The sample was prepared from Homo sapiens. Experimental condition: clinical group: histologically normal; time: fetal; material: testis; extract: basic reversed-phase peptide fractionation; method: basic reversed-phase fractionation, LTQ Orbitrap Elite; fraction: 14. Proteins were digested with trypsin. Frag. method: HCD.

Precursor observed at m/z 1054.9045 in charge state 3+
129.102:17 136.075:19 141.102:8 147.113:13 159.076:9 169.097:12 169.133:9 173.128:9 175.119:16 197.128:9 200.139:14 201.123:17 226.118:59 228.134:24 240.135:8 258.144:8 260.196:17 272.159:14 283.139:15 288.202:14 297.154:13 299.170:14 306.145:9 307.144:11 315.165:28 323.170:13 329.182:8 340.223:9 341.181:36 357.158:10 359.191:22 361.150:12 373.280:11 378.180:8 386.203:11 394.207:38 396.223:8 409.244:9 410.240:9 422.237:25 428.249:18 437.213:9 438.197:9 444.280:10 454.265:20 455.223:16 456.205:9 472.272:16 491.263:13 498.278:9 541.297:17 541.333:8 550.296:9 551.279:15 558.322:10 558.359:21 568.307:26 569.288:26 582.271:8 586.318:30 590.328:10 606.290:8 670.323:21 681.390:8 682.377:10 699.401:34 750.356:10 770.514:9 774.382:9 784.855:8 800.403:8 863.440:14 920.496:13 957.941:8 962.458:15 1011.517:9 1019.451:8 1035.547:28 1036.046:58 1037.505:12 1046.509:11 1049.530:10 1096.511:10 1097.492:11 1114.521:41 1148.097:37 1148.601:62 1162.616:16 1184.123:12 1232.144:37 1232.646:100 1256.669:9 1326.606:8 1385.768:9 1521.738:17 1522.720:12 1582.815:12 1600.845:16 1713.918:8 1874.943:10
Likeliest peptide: TGISLNIPAPQPVC[Carbamidomethyl]ISEKQENDVINAILK picked at isotope +1 [high, 90%]
PTMs: carbamidomethylation on C14; Chemical formula: C138H233N37O45S; Calculated monoisotopic mass: 3160.6802 Da; Share of listed intensity explained: 58%
Labelled peaks:
- 129.102: y1-H2O
- 147.113: y1
- 159.076: b2
- 240.135: internal-GIS-H2O
- 258.144: internal-GIS
- 260.196: y2
- 272.159: b3
- 297.154: internal-APQ
- 299.170: internal-INA
- 315.165: internal-SLN
- 323.170: internal-PQP
- 341.181: b4-H2O
- 357.158: internal-PVC[Carbamidomethyl]
- 359.191: b4
- 361.150: internal-C[Carbamidomethyl]IS
- 373.280: y3
- 386.203: internal-EKQ
- 394.207: internal-PAPQ
- 396.223: internal-NIPA
- 422.237: internal-PQPV
- 428.249: internal-ISLN
- 444.280: a5
- 454.265: b5-H2O
- 472.272: b5
- 491.263: internal-PAPQP
- 541.333: y5-NH3
- 558.322: a6
- 558.359: y5
- 568.307: b6-H2O
- 569.288: b6-NH3
- 582.271: internal-PQPVC[Carbamidomethyl]
- 586.318: b6
- 590.328: internal-PAPQPV
- 681.390: b7-H2O
- 682.377: b7-NH3
- 699.401: b7
- 770.514: y7
- 1035.547: y18²⁺
- 1036.046: y18²⁺ iso1
- 1148.097: y20²⁺
- 1148.601: y20²⁺ iso1
- 1232.144: y22²⁺
- 1232.646: y22²⁺ iso1
- 1256.669: y11
- 1600.845: y14
- 1713.918: y15